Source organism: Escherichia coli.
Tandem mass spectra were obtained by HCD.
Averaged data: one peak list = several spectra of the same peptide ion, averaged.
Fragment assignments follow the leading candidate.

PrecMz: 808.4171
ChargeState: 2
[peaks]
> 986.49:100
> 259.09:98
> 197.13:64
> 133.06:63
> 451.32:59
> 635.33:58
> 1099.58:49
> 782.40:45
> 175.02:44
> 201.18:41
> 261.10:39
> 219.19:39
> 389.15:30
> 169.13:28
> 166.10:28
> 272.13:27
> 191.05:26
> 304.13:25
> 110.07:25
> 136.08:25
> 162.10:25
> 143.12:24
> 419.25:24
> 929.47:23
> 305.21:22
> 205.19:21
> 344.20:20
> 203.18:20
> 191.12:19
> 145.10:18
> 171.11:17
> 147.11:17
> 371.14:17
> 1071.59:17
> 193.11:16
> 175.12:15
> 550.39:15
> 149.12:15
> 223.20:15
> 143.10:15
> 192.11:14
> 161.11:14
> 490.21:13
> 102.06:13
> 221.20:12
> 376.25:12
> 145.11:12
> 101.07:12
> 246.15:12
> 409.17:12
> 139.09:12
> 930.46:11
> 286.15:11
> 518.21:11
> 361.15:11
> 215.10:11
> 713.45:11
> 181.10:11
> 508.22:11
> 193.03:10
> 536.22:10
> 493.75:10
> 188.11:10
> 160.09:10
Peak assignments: {"y1": 133.06, "y2": 246.15, "b1": 419.25, "b3": 635.33, "b4": 782.40, "b5": 929.47, "b6": 986.49, "b7": 1099.58, "a7": 1071.59, "VDG internal": 272.13, "whole tag": 305.21, "b5 13C": 930.46}
Suggested sequence: [iTRAQ8plex]-NTDFFGLVDGLN (99%)
Modifications: an iTRAQ 8-plex tag on the N-terminus; Chemical formula: C66[13C]7H110N17[15N]O23; Theoretical neutral mass: 1614.8196 Da; Matched intensity: 29%; Bond coverage: 8 of 11; Source protein: Outer membrane porin C (ompC, P06996); Protein's organism: Escherichia coli; Order not fixed by the main ion series: T2-D3, V8-G10